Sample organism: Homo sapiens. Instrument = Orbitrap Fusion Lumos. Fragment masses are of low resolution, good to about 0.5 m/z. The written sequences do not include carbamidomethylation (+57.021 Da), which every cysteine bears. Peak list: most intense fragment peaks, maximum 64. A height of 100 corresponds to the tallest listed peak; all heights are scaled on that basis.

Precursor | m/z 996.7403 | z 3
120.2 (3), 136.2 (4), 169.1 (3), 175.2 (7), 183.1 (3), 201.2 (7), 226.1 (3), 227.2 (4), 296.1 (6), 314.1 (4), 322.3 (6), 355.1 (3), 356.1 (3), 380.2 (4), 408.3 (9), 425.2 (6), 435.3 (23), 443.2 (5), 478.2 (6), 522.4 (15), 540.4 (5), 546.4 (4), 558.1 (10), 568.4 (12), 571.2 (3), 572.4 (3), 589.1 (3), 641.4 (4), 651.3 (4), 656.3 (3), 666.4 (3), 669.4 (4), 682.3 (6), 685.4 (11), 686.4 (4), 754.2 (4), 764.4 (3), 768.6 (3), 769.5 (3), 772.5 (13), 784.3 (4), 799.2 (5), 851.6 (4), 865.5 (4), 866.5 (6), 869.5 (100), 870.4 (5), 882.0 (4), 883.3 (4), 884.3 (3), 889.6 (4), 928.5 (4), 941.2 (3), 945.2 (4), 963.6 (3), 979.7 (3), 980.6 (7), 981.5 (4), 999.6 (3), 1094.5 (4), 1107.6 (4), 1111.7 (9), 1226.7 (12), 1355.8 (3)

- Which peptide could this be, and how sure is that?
  AGS(+79.97)PLCNSNLQDS(+79.97)EEDIEPSYSLFR (confidence 90%); alternatively AGS(+79.97)PLCNS(+79.97)NLQDSEEDIEPSYSLFR (confidence 10%)
Positional isomers that this scan does not fully resolve.

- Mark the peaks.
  {"F immonium": 120.2, "Y immonium": 136.2, "y1": 175.2, "b3": 296.1, "y2": 322.3, "b5-H3PO4": 408.3, "y3": 435.3, "a5": 478.2, "y4": 522.4, "b6-H3PO4": 568.4, "b7-H3PO4": 682.3, "y5": 685.4, "y5 isotope": 686.4, "y6": 772.5, "y7-H2O": 851.6, "y7": 869.5, "y7 isotope": 870.4, "b15^2": 882.0, "b9-H3PO4": 883.3, "y8-H2O": 980.6, "b10": 1094.5, "y9": 1111.7, "y10": 1226.7, "y11": 1355.8}

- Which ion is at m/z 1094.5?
  The peak at m/z 1094.5 belongs to b10, i.e. the first 10 residues (AGSPLCNSNL), charge 1+.

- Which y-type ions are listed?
  y1, y2, y3, y4, y5, y6, y7, y9, y10 and y11.

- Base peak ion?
  The identity of the m/z 869.5 peak is y7: the last 7 residues (PSYSLFR), charge 1+.

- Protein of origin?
  Rho GTPase-activating protein 35 (ARHGAP35, Q9NRY4), residues 973 to 997.